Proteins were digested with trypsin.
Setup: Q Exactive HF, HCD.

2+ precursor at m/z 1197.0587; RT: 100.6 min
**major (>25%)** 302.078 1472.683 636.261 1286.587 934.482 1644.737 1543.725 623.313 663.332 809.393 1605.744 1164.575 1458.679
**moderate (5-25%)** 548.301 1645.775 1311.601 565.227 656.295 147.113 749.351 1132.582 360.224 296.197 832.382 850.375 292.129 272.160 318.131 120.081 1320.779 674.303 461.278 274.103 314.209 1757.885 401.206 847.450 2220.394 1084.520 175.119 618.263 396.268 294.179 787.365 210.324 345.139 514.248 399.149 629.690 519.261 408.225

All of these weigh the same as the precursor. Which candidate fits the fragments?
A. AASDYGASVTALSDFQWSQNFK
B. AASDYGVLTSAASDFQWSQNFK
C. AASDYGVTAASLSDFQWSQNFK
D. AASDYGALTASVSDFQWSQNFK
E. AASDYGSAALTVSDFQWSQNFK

Option: D; peptide: AASDYGALTASVSDFQWSQNFK. For the b and y ions, the match counts are 10 for A, 9 for B, 9 for C, 14 for D and 9 for E.

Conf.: 0.99
Marked peaks: 120.081 -> immonium F, 147.113 -> y1, 274.103 -> int. ASD, 292.129 -> int. YGA, 294.179 -> y2, 345.139 -> b4, 408.225 -> y3, 519.261 -> y4-NH3, 565.227 -> b6, 618.263 -> b7-H2O, 623.313 -> y5, 636.261 -> b7, 749.351 -> b8, 809.393 -> y6, 832.382 -> b9-H2O, 1084.520 -> y8, 1286.587 -> y10, 1472.683 -> y12, 1543.725 -> y13, 1644.737 -> y14